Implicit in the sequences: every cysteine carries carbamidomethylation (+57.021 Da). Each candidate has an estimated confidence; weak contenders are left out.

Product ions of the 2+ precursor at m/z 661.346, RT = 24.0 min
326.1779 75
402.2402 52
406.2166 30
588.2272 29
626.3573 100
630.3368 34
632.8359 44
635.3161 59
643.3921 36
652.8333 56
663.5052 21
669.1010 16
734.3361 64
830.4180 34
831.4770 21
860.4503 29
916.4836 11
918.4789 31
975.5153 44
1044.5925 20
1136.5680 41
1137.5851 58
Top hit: GKGYGESQLLNR [high, 90%]
Species: Flavobacterium johnsoniae
Fragment assignments: y5-17 = 626.3573 | prec-17^2+ = 652.8333 | y3 = 402.2402 | y11^2+ = 632.8359 | y10 = 1136.5680 | y5 = 643.3921 | b4 = 406.2166 | y8 = 916.4836

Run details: Sample organism: Flavobacterium johnsoniae. Conditions of this sample: medium: CYE medium. Proteins were subjected to digestion with trypsin. The mass spectrometer used for acquisition was timsTOF Pro.